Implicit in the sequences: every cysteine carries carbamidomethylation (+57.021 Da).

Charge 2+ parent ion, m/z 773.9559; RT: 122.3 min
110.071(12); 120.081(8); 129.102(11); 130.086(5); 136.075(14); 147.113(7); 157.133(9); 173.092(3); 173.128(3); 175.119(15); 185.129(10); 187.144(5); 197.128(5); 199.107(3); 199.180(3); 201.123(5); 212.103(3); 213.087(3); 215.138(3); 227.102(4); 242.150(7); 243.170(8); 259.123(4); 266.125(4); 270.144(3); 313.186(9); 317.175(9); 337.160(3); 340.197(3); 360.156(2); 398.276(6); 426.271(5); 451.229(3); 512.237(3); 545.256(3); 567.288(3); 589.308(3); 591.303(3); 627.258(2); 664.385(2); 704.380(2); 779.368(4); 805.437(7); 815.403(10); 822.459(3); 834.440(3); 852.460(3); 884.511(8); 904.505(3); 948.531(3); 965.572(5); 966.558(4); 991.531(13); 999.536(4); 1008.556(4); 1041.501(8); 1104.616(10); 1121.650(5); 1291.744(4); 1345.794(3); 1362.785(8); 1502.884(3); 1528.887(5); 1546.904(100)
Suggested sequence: ALAGLLSVTLYNRR
Estimated probability: 99%
Not ruled out: none close
Mods: none; Bonds covered: 7 of 13; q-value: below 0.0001; From protein: Proteasome subunit beta (G4VAQ6); Species: Schistosoma mansoni; Precursor neutral mass: 1545.897 Da
Marked peaks: 136.08 [imm. Y], 157.13 [a2], 175.12 [y1], 185.13 [b2], 242.15 [LAG internal], 313.19 [b4], 398.28 [a5], 426.27 [b5], 591.30 [y4-NH3], 704.38 [y5-NH3], 805.44 [y6-NH3], 822.46 [y6], 904.51 [y7-NH3], 991.53 [y8-NH3], 1008.56 [y8], 1104.62 [y9-NH3], 1121.65 [y9], 1291.74 [y11], 1362.79 [y12], 1546.90 [parent]

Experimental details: The sample was prepared from Schistosoma mansoni. Sample conditions: material: male posterior third (back end); time: adult, 45 days after mouse infection; sex: male. Proteins were cut into peptides with trypsin.